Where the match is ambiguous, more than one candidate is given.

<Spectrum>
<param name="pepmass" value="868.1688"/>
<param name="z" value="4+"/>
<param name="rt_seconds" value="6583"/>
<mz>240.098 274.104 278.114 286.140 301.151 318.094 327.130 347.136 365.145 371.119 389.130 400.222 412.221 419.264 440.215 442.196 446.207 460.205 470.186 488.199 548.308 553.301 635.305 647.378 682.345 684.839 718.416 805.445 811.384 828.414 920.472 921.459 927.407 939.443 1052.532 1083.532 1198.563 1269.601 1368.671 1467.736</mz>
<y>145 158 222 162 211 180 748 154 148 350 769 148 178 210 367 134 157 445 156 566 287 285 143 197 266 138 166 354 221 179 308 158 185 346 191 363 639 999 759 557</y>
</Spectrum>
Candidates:
- ADSDVPNDILEEQLYNSVVVADYDSAVEK[Carbamidomethyl]SK (0.65)
- ADSDVPNDILEEQLYNSVVVADYDSAVEKSK[Carbamidomethyl] (0.05)
These differ only in where the modification sits.
Observed mass: 3468.646 Da
Fragment ions, taking the likeliest candidate: 274.104 -> b3 | 278.114 -> internal-YN | 286.140 -> internal-VAD | 301.151 -> internal-NSV | 318.094 -> internal-DSD | 327.130 -> internal-PND | 347.136 -> internal-YNS-H2O | 365.145 -> internal-YNS | 371.119 -> b4-H2O | 389.130 -> b4 | 400.222 -> internal-NSVV | 419.264 -> y3 | 440.215 -> internal-PNDI | 460.205 -> a5 | 470.186 -> b5-H2O | 488.199 -> b5 | 548.308 -> y4 | 553.301 -> internal-PNDIL | 635.305 -> y11(2+) | 647.378 -> y5 | 682.345 -> internal-PNDILE | 684.839 -> y12(2+) | 718.416 -> y6 | 805.445 -> y7 | 920.472 -> y8 | 927.407 -> b9 | 1083.532 -> y9 | 1198.563 -> y10 | 1269.601 -> y11 | 1368.671 -> y12 | 1467.736 -> y13

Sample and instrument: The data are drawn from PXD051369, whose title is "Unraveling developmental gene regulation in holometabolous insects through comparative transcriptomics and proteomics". Sample species: Bombyx mori. The proteins were cleaved with trypsin. Tandem mass spectra were obtained on Orbitrap Exploris 480 by means of HCD fragmentation.